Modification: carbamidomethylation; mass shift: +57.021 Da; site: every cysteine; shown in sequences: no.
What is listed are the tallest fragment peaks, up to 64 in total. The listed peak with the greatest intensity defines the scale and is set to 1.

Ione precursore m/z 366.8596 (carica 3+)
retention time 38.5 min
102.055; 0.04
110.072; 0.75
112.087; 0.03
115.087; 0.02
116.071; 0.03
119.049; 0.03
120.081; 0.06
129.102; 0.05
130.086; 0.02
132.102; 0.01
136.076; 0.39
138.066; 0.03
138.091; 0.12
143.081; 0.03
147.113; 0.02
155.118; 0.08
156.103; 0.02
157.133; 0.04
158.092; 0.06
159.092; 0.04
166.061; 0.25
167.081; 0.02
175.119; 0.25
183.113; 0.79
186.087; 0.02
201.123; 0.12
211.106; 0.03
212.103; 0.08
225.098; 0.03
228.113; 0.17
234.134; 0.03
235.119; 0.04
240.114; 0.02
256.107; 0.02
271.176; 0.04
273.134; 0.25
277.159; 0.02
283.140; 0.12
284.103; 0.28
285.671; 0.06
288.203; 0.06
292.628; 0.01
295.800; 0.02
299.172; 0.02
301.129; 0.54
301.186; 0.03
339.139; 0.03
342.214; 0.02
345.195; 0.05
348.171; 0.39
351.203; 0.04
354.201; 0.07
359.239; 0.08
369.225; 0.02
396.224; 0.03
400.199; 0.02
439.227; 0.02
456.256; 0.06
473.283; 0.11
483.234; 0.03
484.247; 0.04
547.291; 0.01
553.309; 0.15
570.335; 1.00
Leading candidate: EVYHPNALR
Match confidence: 0.99
Mods: none
Molecular formula: C49H75N15O14
Monoisotopic mass: 1097.5618 Da
Error: -4.4 ppm
Backbone bonds with an ion: 6 of 8
Source protein: Aquaporin TIP1-2 (TIP1-2, Q41963)
Position in protein: 14-22
Taxon: Arabidopsis thaliana
Observed mass: 1097.557 Da
Order not fixed by the main ion series: E1-Y3
Matched peaks:
* 175.119 = y1
* 288.203 = y2
* 359.239 = y3
* 473.283 = y4
* 570.335 = y5
* 285.671 = y5 2+
* 354.201 = y6 2+
* 158.092 = y1-NH3
* 271.176 = y2-NH3
* 342.214 = y3-NH3
* 456.256 = y4-NH3
* 553.309 = y5-NH3
* 277.159 = y5-NH3 2+
* 211.106 = b2-H2O
* 102.055 = a1
* 201.123 = a2
* 186.087 = internal NA
* 212.103 = internal PN
* 235.119 = internal HP
* 273.134 = internal YH-CO
* 283.140 = internal PNA
* 299.172 = internal NAL
* 301.129 = internal YH
* 396.224 = internal PNAL
* 400.199 = internal VYH
* 110.072 = imm(H)
* 112.087 = imm(R-NH3)
* 136.076 = imm(Y)

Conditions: Sample organism: Arabidopsis thaliana. Experimental condition: genotype: FER-GFP transgenic; treatment: FER-GFP pull-down. The proteins were cleaved with trypsin. Fragmentation: HCD; instrument: Q Exactive Plus.